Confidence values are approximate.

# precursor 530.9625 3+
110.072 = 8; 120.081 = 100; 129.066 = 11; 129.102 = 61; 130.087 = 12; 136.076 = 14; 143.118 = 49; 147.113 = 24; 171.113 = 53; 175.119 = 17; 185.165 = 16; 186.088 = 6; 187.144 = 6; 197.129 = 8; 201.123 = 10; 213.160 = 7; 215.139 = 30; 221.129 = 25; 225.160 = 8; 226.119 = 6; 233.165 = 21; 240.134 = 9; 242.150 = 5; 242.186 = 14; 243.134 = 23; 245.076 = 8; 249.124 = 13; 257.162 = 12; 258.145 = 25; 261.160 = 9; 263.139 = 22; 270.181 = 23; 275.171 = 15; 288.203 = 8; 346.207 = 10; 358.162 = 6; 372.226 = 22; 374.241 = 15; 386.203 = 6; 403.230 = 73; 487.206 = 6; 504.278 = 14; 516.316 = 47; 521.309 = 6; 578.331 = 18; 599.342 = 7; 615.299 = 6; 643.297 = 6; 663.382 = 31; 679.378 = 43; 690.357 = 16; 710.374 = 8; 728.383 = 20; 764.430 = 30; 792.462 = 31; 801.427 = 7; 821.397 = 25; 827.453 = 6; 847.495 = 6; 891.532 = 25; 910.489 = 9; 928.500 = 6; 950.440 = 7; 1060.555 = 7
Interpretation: LKIEDEVTFLGAQK
ID confidence: 0.99
Mods: none; Elemental formula: C72H119N17O23; Calculated mass: 1589.8665 Da; Precursor mass error: -0.5 ppm; Explained intensity: 45%; Cleavages seen: 10 of 13
Ion assignments:
  120.081 immonium F
  403.230 y4
  129.102 y1-18
  516.316 y5
  663.382 y6
  764.430 y7
  258.145 y2-17
  147.113 y1
  728.383 b6
  275.171 y2
  242.186 b2
  257.162 y2-18
  130.087 y1-17
  346.207 y3
  910.489 b8-18
  225.160 b2-17
  710.374 b6-18
  599.342 b5
  386.203 y4-17
  358.162 int(IED)
  928.500 b8
  827.453 b7
  487.206 int(IEDE)
  242.150 int(LGA)

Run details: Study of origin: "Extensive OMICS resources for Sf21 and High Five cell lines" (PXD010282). Species listed for the study: Spodoptera frugiperda and Trichoplusia ni. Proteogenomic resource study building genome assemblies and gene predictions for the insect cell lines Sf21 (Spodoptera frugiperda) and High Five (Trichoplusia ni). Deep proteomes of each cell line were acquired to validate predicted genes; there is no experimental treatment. Sample details: strain: Sf21; material: cells; extract: tryptic peptides, high pH reversed-phase prefractionated; method: MaxQuant Andromeda peak list, HCD FTMS. The digesting enzyme was trypsin. Fragment m/z values are singly charged equivalents where a charge could be assigned, and as recorded otherwise.